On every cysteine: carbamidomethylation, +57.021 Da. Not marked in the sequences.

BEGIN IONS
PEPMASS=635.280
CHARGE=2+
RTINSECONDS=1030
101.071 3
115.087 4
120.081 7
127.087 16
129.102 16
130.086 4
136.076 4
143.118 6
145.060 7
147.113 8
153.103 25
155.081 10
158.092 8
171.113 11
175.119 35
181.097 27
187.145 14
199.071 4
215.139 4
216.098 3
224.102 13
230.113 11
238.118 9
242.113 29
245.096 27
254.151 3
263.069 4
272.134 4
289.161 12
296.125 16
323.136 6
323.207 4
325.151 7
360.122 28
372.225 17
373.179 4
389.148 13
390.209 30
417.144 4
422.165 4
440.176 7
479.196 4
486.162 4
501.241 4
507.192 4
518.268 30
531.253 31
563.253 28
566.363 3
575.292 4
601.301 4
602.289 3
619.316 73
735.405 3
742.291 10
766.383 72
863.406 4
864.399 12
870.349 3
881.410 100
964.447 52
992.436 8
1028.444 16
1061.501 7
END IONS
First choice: SGPM[+15.9949]DFTQTNR
Chance of being right: 99%
Other possibilities: none
Mods: oxidation on M4
Intensity explained: 75%
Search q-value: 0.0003
Protein: glutamate synthase (ferredoxin) (GltX, B7GAZ5)
Protein positions: 527-537
Order taken from the database: S1-G2
What each peak is:
- y7, 881.41
- y5, 619.32
- y6, 766.38
- y8-CH4SO, 964.45
- y1, 175.12
- y9-CH4SO++, 531.25
- y4, 518.27
- y3, 390.21
- b3, 242.11
- y9++, 563.25
- int(PM[+15.9949]D), 360.12
- int(PM[+15.9949]), 245.10
- y8, 1028.44
- int(GP-CO), 127.09
- b3-H2O, 224.10
- b4, 389.15
- y2, 289.16
- int(TQ), 230.11
- int(GP), 155.08
- y1-NH3, 158.09
- b5-CH4SO, 440.18
- y9-CH4SO, 1061.50
- immonium F, 120.08
- b4-CH4SO, 325.15
- b2, 145.06
- b5-H2O, 486.16
- y7-H2O, 863.41
- y2-NH3, 272.13
- y5-H2O, 601.30
- int(M[+15.9949]D), 263.07
- y3-NH3, 373.18
- y4-NH3, 501.24
- int(GPM[+15.9949]D), 417.14
- int(PM[+15.9949]DF), 507.19
- immonium Q, 101.07
- int(TN), 216.10
- y5-NH3, 602.29

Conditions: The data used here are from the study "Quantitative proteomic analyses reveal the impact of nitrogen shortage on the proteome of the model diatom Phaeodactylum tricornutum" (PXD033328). Species of origin: Phaeodactylum tricornutum. Sample conditions: strain: Pt1 CCMP2561; material: cells; time: 7 days. The protease used was trypsin. MS/MS on Q Exactive HF, fragmentation by HCD.